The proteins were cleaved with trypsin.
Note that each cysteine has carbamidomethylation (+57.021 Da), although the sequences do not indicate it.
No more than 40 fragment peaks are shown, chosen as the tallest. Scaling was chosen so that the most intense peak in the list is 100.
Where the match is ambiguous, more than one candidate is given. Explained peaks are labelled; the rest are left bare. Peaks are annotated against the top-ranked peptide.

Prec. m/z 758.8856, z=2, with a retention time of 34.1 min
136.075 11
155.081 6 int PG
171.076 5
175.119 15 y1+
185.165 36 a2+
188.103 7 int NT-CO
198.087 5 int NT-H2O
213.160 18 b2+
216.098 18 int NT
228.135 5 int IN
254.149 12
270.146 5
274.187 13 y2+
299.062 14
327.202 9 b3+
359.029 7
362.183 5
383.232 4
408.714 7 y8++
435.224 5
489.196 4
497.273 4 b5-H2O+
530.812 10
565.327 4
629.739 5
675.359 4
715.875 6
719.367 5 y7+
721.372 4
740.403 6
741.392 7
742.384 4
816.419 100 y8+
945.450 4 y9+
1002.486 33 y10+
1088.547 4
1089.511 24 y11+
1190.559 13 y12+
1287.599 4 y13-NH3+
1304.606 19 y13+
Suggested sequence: VINTSGQ[Deamidated]PGSTAEVR
Posterior probability: 0.99
Modifications: deamidation on Q7 | Molecular formula: C62H105N19O25 | Protein: SusC/RagA family TonB-linked outer membrane protein (GCM10007049_36030, A0A918QAR9) | Location: 150-164 | Taxon: Echinicola pacifica | Order not shown by the fragments: V1-I2, G9-E13